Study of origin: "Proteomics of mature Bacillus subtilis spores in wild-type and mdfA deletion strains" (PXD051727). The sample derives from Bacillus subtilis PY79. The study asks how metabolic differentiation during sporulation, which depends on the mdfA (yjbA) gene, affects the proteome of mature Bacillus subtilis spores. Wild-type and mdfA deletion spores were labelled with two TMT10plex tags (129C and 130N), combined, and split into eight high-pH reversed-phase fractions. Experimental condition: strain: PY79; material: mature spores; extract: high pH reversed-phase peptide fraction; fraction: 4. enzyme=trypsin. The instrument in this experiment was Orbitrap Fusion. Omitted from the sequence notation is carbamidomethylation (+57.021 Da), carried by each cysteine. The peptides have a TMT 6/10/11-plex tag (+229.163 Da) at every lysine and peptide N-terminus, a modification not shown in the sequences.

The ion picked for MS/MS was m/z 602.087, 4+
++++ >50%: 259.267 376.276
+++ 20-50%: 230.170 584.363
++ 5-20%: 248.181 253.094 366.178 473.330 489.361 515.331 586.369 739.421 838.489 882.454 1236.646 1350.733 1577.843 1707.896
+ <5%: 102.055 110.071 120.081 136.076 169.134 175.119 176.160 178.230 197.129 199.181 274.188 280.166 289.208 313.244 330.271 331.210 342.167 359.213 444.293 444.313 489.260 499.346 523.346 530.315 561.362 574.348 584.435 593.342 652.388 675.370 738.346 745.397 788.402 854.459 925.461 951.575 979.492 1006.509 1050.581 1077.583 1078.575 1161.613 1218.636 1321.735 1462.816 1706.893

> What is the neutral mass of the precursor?
The value is 2404.319 Da, the product of (m/z − 1.00728) and 4.

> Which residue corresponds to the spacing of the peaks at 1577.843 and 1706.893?
The gap comes to 129.050. The residue that fits is glutamate (E), residue mass 129.043.

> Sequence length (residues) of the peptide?
The peptide is 21 residues long.

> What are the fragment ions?
175.119 [y1 +R], 331.210 [y3 +VG], 444.293 [y4 +I], 515.331 [y5 +A], 586.369 [y6 +A], 359.213 [b1 +E], 745.397 [b5], 882.454 [b6 +H], 1078.575 [b8 +PV], 1236.646 [b10 +TG], 675.370 [b11++ +I], 1462.816 [b12 +L], 1577.843 [b13 +D], 1706.893 [b14 +E], 1161.613 [b9-H2O], 1218.636 [b10-H2O], 854.459 [a6], 1050.581 [a8], 102.055 [Imm-E], 110.071 [Imm-H], 230.170 [intact tag]

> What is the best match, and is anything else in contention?
EISEGHPVTGILDELAAIVGR - very strong, 99%

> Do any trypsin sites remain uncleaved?
None present.

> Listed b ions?
b1, b5, b6, b8, b10, b11, b12, b13 and b14.